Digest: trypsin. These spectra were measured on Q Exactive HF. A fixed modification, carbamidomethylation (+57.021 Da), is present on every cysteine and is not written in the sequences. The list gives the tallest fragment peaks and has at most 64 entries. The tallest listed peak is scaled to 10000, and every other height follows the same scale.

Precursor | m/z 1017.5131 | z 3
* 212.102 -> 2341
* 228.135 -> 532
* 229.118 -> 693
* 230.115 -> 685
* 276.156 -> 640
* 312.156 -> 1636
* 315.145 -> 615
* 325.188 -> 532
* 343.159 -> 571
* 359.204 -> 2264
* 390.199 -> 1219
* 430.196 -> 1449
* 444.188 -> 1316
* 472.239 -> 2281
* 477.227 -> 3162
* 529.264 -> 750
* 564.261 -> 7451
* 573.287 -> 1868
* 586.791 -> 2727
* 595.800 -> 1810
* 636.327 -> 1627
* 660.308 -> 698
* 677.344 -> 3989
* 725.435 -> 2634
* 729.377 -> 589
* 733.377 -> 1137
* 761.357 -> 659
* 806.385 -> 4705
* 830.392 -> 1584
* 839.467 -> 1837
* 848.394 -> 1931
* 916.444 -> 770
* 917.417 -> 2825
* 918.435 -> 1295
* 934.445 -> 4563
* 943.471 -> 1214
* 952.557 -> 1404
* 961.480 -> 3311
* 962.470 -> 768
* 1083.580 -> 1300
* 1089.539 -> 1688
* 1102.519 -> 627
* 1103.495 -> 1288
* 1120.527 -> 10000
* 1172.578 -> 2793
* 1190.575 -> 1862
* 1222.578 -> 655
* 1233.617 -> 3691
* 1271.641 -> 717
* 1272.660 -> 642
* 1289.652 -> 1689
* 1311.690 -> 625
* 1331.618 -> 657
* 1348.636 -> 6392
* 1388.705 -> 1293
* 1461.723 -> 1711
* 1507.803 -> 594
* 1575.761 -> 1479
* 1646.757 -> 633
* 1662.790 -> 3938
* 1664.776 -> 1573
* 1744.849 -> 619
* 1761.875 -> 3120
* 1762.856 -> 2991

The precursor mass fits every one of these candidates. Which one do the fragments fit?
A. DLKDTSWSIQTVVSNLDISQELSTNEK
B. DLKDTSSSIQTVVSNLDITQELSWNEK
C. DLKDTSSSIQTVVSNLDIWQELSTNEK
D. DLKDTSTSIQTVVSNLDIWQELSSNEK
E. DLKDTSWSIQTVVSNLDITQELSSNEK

D fits best.

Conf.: 0.99
Peak annotations:
| m/z | ion |
|---|---|
| 1120.527 | y9+ |
| 564.261 | y5+ |
| 1348.636 | y11+ |
| 806.385 | y7+ |
| 934.445 | y8+ |
| 677.344 | y6+ |
| 1662.790 | y14+ |
| 1233.617 | y10+ |
| 961.480 | b9+ |
| 477.227 | y4+ |
| 1761.875 | y15+ |
| 917.417 | y8-NH3+ |
| 1172.578 | b11-H2O+ |
| 586.791 | b11-H2O++ |
| 472.239 | b4+ |
| 848.394 | b8+ |
| 573.287 | b5+ |
| 1190.575 | b11+ |
| 595.800 | b11++ |
| 1461.723 | y12+ |
| 1289.652 | b12+ |
| 1089.539 | b10+ |
| 636.327 | b12-H2O++ |
| 830.392 | b8-H2O+ |
| 1575.761 | y13+ |
| 444.188 | int. WQE |
| 1388.705 | b13+ |
| 1103.495 | y9-NH3+ |
| 390.199 | y3+ |
| 943.471 | b9-H2O+ |
| 916.444 | y8-H2O+ |
| 1271.641 | b12-H2O+ |
| 660.308 | b6+ |
| 229.118 | b2+ |
| 230.115 | y4-H2O++ |
| 761.357 | b7+ |
| 1331.618 | y11-NH3+ |
| 276.156 | y2+ |
| 1102.519 | y9-H2O+ |
| 1744.849 | y15-NH3+ |
| 315.145 | int. WQ |
| 729.377 | b14-H2O++ |
| 343.159 | int. NLD |
| 228.135 | int. NL |